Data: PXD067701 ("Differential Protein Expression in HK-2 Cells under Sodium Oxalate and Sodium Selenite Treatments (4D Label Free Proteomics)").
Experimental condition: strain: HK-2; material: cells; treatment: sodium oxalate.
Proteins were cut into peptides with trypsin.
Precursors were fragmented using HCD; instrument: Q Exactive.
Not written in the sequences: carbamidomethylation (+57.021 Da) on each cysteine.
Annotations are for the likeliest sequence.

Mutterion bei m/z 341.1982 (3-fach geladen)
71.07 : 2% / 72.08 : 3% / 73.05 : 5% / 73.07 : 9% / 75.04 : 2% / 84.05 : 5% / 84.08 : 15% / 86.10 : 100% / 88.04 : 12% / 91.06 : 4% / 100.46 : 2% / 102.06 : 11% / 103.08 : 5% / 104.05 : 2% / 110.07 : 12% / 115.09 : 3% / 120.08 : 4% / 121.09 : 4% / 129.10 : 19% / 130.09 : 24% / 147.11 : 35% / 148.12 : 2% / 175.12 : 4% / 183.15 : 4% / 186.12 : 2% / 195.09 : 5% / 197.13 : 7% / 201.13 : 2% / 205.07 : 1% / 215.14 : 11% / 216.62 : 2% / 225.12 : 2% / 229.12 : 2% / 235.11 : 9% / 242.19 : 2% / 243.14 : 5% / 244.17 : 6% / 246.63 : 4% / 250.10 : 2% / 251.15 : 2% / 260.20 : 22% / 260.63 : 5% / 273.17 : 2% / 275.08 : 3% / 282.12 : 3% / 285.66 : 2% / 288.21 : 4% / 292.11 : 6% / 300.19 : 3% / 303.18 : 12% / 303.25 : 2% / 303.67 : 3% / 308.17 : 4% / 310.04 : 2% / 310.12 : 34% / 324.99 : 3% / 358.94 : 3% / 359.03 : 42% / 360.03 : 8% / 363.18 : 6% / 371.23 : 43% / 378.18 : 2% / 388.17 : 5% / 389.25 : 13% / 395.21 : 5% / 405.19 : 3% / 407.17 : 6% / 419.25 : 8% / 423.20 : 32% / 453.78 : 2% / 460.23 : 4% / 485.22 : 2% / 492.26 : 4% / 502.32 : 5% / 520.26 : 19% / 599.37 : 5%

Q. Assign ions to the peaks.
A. 147.11: y1 +K, 260.20: y2 +I, 389.25: y3 +E, 502.32: y4 +I, 599.37: y5 +P, 300.19: y5^2, 453.78: y8^2 +GHL, 310.12: b3 +DGH, 423.20: b4 +L, 520.26: b5 +P, 260.63: b5^2, 129.10: y1-H2O, 130.09: y1-NH3, 371.23: y3-H2O, 186.12: y3-H2O^2, 292.11: b3-H2O, 405.19: b4-H2O, 308.17: b6-H2O^2, 88.04: a1, 282.12: a3, 395.21: a4, 492.26: a5, 195.09: internal GH, 215.14: internal IE-CO, 243.14: internal IE, 251.15: internal HL, 84.05: imm. E-H2O, 84.08: imm. K-NH3, 86.10: imm. L/I, 102.06: imm. E, 110.07: imm. H

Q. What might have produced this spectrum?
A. {"DGHLPIEIK": 0.98}

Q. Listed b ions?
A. b3, b4 and b5.